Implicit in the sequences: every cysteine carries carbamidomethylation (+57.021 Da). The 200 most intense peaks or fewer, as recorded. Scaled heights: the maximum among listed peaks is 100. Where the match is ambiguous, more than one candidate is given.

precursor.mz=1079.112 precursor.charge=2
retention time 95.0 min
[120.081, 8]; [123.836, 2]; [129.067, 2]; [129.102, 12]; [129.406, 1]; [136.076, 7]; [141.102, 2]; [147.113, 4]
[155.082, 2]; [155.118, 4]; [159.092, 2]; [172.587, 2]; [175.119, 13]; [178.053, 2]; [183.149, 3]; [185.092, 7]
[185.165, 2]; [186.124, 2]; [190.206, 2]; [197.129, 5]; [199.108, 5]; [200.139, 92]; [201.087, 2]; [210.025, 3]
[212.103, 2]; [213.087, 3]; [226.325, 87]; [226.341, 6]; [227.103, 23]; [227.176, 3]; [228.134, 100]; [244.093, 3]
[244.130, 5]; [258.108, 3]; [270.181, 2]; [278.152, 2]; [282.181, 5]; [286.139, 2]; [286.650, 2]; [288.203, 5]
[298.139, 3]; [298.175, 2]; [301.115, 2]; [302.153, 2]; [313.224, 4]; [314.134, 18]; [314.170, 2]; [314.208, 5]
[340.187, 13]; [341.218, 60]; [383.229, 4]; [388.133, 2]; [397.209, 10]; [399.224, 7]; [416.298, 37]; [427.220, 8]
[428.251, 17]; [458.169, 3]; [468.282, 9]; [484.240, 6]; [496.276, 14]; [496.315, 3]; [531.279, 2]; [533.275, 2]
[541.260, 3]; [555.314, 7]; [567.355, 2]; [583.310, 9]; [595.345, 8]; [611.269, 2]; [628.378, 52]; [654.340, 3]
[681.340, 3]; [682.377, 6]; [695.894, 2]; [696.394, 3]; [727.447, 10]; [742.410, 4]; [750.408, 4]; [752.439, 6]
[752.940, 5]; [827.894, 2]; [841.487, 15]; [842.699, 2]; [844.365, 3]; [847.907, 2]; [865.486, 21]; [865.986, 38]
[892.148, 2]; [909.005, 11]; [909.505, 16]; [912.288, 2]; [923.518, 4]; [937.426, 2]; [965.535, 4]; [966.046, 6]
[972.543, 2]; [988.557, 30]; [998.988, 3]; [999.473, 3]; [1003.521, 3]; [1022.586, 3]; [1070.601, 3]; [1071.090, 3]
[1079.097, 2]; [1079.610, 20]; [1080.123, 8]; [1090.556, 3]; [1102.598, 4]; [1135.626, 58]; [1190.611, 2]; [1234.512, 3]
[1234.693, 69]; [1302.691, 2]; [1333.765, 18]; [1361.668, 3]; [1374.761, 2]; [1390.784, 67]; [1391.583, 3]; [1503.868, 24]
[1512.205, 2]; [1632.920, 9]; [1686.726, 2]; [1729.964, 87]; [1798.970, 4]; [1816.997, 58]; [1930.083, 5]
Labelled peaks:
- 175.119: y(1) +R
- 288.203: y(2) +L
- 416.298: y(3) +K
- 628.378: y(5) +PD
- 727.447: y(6) +V
- 841.487: y(7) +N
- 988.557: y(8) +F
- 1135.626: y(9) +F
- 1234.693: y(10) +V
- 1333.765: y(11) +V
- 1390.784: y(12) +G
- 695.894: y(12)++
- 1503.868: y(13) +L
- 752.439: y(13)++
- 1632.920: y(14) +E
- 1729.964: y(15) +P
- 865.486: y(15)++
- 1816.997: y(16) +S
- 909.005: y(16)++
- 1930.083: y(17) +I
- 965.535: y(17)++
- 228.134: b(2) +NL
- 341.218: b(3) +I
- 428.251: b(4) +S
- 654.340: b(6) +PE
- 923.518: b(9) +LGV
- 1022.586: b(10) +V
- 1798.970: y(16)-H2O
- 750.408: b(7)-NH3
- 200.139: a(2)
- 313.224: a(3)
- 1070.601: precursor-NH3++
- 185.092: internal SP
- 197.129: internal VP
- 199.108: internal PE-CO
- 213.087: internal PD
- 227.103: internal PE
- 227.176: internal LI
- 244.130: internal DK
- 270.181: internal LGV
- 298.175: internal ISP
- 314.134: internal SPE
- 314.208: internal LIS
- 340.187: internal PEL
- 397.209: internal PELG
- 399.224: internal ELGV
- 427.220: internal ISPE
- 496.276: internal PELGV
- 595.345: internal PELGVV
- 120.081: Imm-F
- 696.394: y(12)++ 13C
- 752.940: y(13)++ 13C
- 865.986: y(15)++ 13C
- 909.505: y(16)++ 13C
Match: NLISPELGVVFFNVPDKLR - 0.99
Chemical formula: C101H161N25O27; Theoretical neutral mass: 2156.1994 Da; Matched intensity: 77%; Cleavages seen: 16 of 18

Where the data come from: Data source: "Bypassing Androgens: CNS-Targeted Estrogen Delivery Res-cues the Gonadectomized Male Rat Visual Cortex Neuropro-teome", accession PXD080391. The biological source of the sample is Rattus norvegicus. Sample details: strain: Brown Norway; material: visual cortex; treatment: orchiectomy. Protease for the digest: trypsin. Mass spectrometer: Orbitrap Exploris 480.